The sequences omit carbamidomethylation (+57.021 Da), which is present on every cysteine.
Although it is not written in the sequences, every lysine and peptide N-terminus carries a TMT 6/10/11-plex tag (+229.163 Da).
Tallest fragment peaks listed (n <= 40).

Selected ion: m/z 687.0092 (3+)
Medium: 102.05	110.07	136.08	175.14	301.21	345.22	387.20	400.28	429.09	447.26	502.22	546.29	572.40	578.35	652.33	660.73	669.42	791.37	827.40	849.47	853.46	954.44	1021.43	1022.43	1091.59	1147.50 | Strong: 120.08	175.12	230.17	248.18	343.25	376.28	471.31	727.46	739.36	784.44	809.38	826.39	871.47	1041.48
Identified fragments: 175.12 = y1+; 345.22 = y3+; 652.33 = y5+; 739.36 = y6+; 826.39 = y7+; 954.44 = y8+; 1041.48 = y9+; 343.25 = b1+; 471.31 = b2+; 784.44 = b5+; 871.47 = b6+; 853.46 = b6-H2O+; 120.08 = imm(F); 230.17 = cleaved tag
Potential peptides:
1) LQPTDSFSQSSCFGLR [99%]
PTMs: only the fixed ones; Theoretical neutral mass: 2058.0043 Da; Error: +0.7 ppm; Explained intensity: 58%; Cleavages seen: 11 of 15; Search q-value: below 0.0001; Residues the ladder does not order: P3-D5, C12-F13, G14-L15

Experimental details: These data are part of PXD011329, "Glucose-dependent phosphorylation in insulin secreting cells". The analysed material came from Rattus norvegicus. The sample: strain: INS-1E; material: cell lysate; medium: Krebs-Ringer bicarbonate HEPES buffer; multiplexed conditions: high glucose 16.7 mM and low glucose 2.5 mM at 5, 30 and 60 min. Proteins were cut into peptides with trypsin. Measurements were performed with LTQ Orbitrap Elite as the instrument.